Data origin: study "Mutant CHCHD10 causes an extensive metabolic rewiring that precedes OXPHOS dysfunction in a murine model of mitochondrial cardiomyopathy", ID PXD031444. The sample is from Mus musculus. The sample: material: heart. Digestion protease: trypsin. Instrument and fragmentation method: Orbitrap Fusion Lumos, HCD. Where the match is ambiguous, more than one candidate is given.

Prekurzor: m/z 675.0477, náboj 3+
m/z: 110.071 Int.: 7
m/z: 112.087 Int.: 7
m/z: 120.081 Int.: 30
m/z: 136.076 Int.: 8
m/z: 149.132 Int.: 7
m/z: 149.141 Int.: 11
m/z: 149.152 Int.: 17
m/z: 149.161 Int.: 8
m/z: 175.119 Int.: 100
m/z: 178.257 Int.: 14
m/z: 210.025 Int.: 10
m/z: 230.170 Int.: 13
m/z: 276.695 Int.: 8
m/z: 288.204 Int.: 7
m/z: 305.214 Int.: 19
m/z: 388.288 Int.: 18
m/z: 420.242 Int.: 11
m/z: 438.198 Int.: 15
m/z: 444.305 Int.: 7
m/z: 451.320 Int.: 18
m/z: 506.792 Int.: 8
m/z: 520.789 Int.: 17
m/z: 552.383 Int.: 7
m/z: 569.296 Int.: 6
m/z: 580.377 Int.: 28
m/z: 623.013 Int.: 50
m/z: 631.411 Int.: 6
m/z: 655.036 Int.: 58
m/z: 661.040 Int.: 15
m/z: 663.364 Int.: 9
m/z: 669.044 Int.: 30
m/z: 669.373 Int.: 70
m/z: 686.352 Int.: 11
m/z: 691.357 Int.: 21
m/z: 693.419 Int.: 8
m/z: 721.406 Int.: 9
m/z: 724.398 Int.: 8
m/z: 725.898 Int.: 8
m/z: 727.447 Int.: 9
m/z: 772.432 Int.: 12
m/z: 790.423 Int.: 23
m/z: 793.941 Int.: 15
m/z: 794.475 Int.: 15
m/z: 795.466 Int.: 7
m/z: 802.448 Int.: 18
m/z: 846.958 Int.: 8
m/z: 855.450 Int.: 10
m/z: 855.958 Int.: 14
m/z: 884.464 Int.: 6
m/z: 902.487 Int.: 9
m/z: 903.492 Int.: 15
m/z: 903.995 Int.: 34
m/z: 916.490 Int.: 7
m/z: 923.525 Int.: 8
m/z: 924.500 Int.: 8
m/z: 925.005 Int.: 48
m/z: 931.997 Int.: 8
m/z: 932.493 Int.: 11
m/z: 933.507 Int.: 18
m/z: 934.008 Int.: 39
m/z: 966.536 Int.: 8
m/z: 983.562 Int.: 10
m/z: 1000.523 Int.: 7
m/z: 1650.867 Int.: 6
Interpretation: [TMTpro]-DTSLYRPALEELRR
How sure: 0.99
Mods: a TMTpro tag on the N-terminus; Chemical formula: C82[13C]7H148N24[15N]2O27; Backbone bonds with an ion: 8 of 13; Protein match: 26S proteasome non-ATPase regulatory subunit 2 (Psmd2, Q8VDM4); Residues: 67-80; Taxon: Mus musculus; Neutral mass: 2022.121 Da; Stretches of unproven order: T2-L4, P7-E10
Annotated peaks:
ion	m/z
immonium R-NH3	112.09
immonium Y	136.08
y1	175.12
cleaved tag	305.21
b1	420.24
y3	444.31
b6 2+	520.79
prec-H2O 3+	669.04
prec-NH3 3+	669.37
b4	721.41
b10 2+	725.90
b11 2+	790.42
y13-NH3 2+	793.94
y13 2+	802.45
b12 2+	846.96
b5	884.46
b13-NH3 2+	916.49
b13 2+	925.01
y8-NH3	966.54
y8	983.56